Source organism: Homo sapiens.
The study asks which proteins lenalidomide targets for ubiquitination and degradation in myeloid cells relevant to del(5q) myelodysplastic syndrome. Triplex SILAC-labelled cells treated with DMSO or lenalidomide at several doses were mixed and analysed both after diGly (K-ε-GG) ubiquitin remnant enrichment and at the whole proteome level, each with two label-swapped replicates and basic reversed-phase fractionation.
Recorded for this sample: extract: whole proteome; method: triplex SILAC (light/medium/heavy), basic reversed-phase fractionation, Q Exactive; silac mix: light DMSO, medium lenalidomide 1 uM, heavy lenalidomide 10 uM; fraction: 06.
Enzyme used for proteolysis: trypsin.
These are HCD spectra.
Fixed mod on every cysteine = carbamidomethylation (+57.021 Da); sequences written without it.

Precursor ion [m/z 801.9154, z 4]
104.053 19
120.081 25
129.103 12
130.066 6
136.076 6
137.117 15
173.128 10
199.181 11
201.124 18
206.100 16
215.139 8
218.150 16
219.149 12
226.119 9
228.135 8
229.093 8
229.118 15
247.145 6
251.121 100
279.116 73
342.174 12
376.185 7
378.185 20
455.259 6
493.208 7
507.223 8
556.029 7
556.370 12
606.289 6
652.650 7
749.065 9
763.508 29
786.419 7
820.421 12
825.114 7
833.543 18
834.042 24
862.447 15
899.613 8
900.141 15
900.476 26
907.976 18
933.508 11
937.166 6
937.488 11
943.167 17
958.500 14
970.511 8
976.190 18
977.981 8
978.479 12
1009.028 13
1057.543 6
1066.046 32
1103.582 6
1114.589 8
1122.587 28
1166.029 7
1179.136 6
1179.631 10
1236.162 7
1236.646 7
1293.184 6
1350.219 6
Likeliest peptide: MFVELNNLLNTTPDRAEQGKLTLLCDAK [99%]
PTMs: only the fixed ones
Calculated monoisotopic mass: 3203.6319 Da
Precursor error: +0.2 ppm
Matched intensity: 69%
Bond coverage: 16 of 27
Taxon: Homo sapiens
Observed mass: 3203.632 Da
Order not fixed by the main ion series: M1-F2, P13-K20, T22-L23, C25-D26, A27-K28
Fragment annotation: 104.053 = imm M; 120.081 = imm F; 129.103 = y1-H2O; 201.124 = y2-NH3; 215.139 = int(LT); 218.150 = y2; 219.149 = int(FV-CO); 228.135 = int(LN); 229.093 = int(NN); 229.118 = int(VE); 247.145 = int(FV); 251.121 = a2; 279.116 = b2; 376.185 = int(FVE); 378.185 = b3; 455.259 = int(LNNL); 493.208 = y4; 507.223 = b4; 606.289 = y5; 786.419 = y21(3+); 820.421 = y7; 862.447 = y23(3+); 900.141 = y24(3+); 900.476 = y24(3+) 13C; 907.976 = y16(2+); 933.508 = y8; 943.167 = y25(3+); 958.500 = y17(2+); 976.190 = y26(3+); 1009.028 = y18(2+); 1057.543 = b9-NH3; 1066.046 = y19(2+); 1122.587 = y20(2+); 1179.136 = y21(2+); 1179.631 = y21(2+) 13C; 1236.162 = y22(2+); 1293.184 = y23(2+)